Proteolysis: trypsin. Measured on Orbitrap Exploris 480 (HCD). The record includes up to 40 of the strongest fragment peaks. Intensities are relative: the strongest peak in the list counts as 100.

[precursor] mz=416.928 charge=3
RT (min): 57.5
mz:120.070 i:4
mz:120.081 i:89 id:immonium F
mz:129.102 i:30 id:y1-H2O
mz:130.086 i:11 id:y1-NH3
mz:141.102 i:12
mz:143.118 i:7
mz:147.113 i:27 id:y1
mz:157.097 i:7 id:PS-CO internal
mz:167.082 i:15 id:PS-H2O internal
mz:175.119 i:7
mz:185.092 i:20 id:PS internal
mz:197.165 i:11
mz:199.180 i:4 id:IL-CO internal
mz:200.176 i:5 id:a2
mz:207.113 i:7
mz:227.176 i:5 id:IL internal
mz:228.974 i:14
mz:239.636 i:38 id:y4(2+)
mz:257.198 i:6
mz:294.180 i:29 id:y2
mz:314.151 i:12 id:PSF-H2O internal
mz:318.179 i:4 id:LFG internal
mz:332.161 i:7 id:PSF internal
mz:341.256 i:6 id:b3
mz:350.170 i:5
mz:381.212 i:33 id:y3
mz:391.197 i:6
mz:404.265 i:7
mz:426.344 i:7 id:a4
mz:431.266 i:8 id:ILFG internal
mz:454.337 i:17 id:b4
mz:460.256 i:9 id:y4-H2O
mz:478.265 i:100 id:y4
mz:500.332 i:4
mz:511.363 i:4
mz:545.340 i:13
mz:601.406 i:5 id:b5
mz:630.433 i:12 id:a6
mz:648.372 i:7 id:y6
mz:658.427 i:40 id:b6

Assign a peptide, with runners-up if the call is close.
{"KVILFGIPSFK": "99%"}

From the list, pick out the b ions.
b3, b4, b5 and b6.